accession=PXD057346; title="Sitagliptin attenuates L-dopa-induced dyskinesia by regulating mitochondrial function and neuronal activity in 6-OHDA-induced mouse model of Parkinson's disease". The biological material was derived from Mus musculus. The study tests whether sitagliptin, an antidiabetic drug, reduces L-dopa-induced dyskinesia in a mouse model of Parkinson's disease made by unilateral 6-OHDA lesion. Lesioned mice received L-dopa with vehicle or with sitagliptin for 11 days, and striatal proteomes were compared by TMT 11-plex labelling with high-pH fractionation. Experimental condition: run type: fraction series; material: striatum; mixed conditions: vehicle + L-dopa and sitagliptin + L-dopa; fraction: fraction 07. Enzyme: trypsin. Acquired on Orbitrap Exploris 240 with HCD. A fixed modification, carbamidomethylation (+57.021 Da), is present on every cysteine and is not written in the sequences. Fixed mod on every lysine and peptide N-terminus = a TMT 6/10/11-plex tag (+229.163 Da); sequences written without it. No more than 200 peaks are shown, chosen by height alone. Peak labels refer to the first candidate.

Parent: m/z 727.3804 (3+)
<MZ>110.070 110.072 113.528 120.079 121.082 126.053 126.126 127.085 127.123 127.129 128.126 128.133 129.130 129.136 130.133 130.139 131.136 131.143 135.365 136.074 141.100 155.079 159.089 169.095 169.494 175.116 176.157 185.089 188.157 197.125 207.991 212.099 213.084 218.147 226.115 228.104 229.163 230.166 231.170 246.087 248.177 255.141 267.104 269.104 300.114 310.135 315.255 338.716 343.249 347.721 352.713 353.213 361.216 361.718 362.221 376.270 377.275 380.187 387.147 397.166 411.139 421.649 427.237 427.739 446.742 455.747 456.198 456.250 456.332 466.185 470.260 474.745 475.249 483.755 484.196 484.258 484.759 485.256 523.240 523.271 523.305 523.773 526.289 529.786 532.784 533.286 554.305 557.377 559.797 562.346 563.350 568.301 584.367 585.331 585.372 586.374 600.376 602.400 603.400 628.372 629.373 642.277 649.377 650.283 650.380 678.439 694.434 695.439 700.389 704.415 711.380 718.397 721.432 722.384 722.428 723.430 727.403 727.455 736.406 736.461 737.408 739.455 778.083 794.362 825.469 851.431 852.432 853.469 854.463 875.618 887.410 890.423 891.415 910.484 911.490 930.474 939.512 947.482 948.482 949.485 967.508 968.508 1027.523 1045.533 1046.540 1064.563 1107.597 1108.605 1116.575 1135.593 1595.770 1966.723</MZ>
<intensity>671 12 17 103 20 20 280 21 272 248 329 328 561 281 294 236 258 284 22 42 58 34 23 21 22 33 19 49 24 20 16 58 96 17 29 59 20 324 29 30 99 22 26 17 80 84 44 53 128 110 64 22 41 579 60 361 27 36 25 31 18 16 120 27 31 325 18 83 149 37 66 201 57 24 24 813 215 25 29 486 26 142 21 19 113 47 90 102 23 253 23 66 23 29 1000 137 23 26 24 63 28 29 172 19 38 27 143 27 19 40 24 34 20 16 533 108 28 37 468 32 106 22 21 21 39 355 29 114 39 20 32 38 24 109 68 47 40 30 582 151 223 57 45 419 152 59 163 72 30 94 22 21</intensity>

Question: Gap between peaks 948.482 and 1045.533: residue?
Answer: The two peaks differ by 97.051; this matches proline (P), residue mass 97.053.

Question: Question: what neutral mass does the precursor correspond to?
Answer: Taking the proton mass 1.00728 off the m/z and then multiplying by 3 gives 2179.119 Da.

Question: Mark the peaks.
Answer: 376.270 y1+ +K, 562.346 y2+ +W, 649.377 y3+ +S, 736.406 y4+ +S, 851.431 y5+ +D, 948.482 y6+ +P, 474.745 y6++, 1045.533 y7+ +P, 523.271 y7++, 1116.575 y8+ +A, 1595.770 y13+, 343.249 b1+ +L, 456.332 b2+ +L, 585.372 b3+ +E, 722.428 b4+ +H, 361.718 b4++, 853.469 b5+ +M, 427.237 b5++, 910.484 b6+ +G, 455.747 b6++, 967.508 b7+ +G, 484.258 b7++, 1064.563 b8+ +P, 532.784 b8++, 1135.593 b9+ +A, 568.301 b9++, 718.397 y4-H2O+, 930.474 y6-H2O+, 1027.523 y7-H2O+, 704.415 b4-H2O+, 352.713 b4-H2O++, 446.742 b6-H2O++, 315.255 a1+, 557.377 a3+, 694.434 a4+, 825.469 a5+, 939.512 a7+, 1107.597 a9+, 127.085 int. GP-CO, 141.100 int. PA-CO, 155.079 int. GP, 169.095 int. PA, 185.089 int. PD-CO, 212.099 int. GGP, 213.084 int. PD, 226.115 int. GPA, 246.087 int. MGG, 267.104 int. EH, 269.104 int. HM, 300.114 int. PDS, 310.135 int. PPD, 380.187 int. LEH, 387.147 int. PDSS, 397.166 int. PPDS, 484.196 int. PPDSS, 110.070 Imm-H, 159.089 Imm-W, 230.166 intact tag, 126.126 tag reporter, 127.123 tag reporter, 127.129 tag reporter, 128.126 tag reporter, 128.133 tag reporter, 129.130 tag reporter, 129.136 tag reporter, 130.133 tag reporter, 130.139 tag reporter, 131.136 tag reporter, 131.143 tag reporter, 231.170 intact tag 13C, 353.213 b4-H2O++ 13C, 362.221 b4++ 13C, 377.275 y1+ 13C, 427.739 b5++ 13C, 456.250 b6++ 13C, 475.249 y6++ 13C, 484.759 b7++ 13C, 523.773 y7++ 13C, 533.286 b8++ 13C, 563.350 y2+ 13C, 586.374 b3+ 13C, 650.380 y3+ 13C, 695.439 a4+ 13C, 723.430 b4+ 13C, 737.408 y4+ 13C, 852.432 y5+ 13C, 911.490 b6+ 13C, 949.485 y6+ 13C, 968.508 b7+ 13C, 1046.540 y7+ 13C, 1108.605 a9+ 13C

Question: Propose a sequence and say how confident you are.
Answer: LLEHMGGPAPPDSSWK
Probability correct: 99%

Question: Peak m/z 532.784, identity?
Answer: It is b8++ at m/z 532.784: the first 8 residues (LLEHMGGP), charge 2+.